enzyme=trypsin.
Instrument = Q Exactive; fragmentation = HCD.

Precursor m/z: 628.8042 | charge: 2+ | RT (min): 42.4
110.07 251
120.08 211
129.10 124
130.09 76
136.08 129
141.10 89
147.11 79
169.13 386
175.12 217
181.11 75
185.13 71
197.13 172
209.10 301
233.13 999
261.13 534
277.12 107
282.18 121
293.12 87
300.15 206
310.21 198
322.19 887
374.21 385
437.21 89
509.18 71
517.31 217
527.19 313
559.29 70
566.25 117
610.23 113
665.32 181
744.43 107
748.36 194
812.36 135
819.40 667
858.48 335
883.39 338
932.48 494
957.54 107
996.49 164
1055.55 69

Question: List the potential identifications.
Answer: M(ox)LLAM(ox)VEDFR (near certain, 99%)

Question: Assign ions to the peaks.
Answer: y1+ 175.12, y2+ 322.19, y3+ 437.21, y4+ 566.25, y5+ 665.32, y6+ 812.36, y7+ 883.39, y8+ 996.49, b2+ 261.13, b3+ 374.21, y6-CH4SO+ 748.36, y7-CH4SO+ 819.40, y8-CH4SO+ 932.48, b2-CH4SO+ 197.13, b3-CH4SO+ 310.21, a2+ 233.13, internal LA 185.13, imm. F 120.08

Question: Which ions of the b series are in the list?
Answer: b2 and b3.